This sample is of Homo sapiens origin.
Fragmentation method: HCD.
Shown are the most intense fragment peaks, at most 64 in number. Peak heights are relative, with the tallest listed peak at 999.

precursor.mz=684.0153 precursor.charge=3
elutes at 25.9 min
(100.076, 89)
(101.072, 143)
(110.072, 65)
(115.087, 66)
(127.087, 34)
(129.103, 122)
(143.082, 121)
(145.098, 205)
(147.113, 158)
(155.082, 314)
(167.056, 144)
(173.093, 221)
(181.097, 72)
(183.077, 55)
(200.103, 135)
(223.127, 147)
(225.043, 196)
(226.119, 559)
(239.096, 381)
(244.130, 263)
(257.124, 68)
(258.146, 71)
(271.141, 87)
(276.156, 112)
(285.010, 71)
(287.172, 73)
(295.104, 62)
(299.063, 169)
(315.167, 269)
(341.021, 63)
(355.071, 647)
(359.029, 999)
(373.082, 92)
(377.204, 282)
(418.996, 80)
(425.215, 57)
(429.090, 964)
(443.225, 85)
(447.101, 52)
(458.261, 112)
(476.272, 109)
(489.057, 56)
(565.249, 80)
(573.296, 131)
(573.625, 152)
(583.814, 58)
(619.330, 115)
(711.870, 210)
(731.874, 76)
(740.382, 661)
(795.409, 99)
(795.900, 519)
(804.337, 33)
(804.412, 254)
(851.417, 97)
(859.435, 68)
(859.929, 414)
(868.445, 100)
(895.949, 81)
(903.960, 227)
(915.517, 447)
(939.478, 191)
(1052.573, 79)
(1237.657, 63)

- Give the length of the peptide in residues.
  Residues: 21.

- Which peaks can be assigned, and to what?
  147.11	y1
276.16	y2
377.20	y3
476.27	y4
915.52	y9
458.26	y9^2+
1052.57	y10
583.81	y11^2+
1237.66	y12
619.33	y12^2+
711.87	y14^2+
740.38	y15^2+
804.41	y16^2+
868.45	y17^2+
903.96	y18^2+
939.48	y19^2+
173.09	b2
244.13	b3
315.17	b4
443.23	b5
129.10	y1-H2O
258.15	y2-H2O
731.87	y15-NH3^2+
795.41	y16-H2O^2+
795.90	y16-NH3^2+
859.44	y17-H2O^2+
859.93	y17-NH3^2+
155.08	b2-H2O
226.12	b3-H2O
425.22	b5-H2O
145.10	a2
287.17	a4
115.09	internal-AA-CO
143.08	internal-AA
200.10	internal-AQ
257.12	internal-QQ
271.14	internal-AAQ
101.07	Q immonium
110.07	H immonium

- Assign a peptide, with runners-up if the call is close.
  1. ATAAQQGGQANHPTAAVVTEK [0.99]